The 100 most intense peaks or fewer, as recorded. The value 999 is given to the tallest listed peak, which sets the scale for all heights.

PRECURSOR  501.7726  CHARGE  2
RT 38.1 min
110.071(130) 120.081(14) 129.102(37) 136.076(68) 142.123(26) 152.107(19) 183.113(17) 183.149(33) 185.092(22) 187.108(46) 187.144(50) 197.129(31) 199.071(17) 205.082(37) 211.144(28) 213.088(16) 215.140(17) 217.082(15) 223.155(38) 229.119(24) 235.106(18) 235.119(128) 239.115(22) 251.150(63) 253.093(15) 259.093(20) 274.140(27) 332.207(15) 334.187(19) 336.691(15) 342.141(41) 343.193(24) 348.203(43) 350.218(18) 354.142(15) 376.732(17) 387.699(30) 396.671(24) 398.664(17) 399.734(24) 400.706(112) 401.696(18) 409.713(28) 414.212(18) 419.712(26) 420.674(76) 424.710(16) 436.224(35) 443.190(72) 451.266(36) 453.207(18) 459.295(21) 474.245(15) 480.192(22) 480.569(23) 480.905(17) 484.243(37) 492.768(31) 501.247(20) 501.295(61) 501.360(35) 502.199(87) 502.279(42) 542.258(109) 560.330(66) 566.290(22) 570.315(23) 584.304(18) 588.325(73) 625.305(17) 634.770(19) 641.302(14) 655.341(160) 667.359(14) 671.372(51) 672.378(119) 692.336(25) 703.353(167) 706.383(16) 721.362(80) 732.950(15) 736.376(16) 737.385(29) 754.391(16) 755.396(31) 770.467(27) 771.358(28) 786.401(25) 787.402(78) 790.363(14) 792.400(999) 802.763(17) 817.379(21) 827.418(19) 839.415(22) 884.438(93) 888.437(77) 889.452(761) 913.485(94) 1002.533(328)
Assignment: IPHLVTHDA
Confidence: 99%
Precursor error: +1.2 ppm
Explained intensity: 57%
Cleavages seen: 8 of 8
Measured neutral mass: 1001.531 Da
Residues whose order the peaks leave open: none
Fragment annotation: 792.400 y_7, 889.452 y_8, 1002.533 prec, 655.341 y_6, 110.071 immonium H, 235.119 int PH, 542.258 y_5, 913.485 b_8, 443.190 y_4, 251.150 int HL, 348.203 b_3, 342.141 y_3, 223.155 int HL-CO, 205.082 y_2, 451.266 int HLVT, 436.224 y_8-H2O++, 183.149 a_2, 492.768 prec-H2O++, 387.699 y_7-H2O++, 211.144 b_2, 399.734 b_7++, 239.115 int TH, 350.218 int HLV, 453.207 int VTHD, 354.142 int THD, 253.093 int HD

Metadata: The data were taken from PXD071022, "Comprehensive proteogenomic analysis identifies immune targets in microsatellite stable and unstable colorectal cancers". The sample is from Homo sapiens. Which protease was used? None; the peptides were measured undigested. Acquired on Orbitrap Ascend.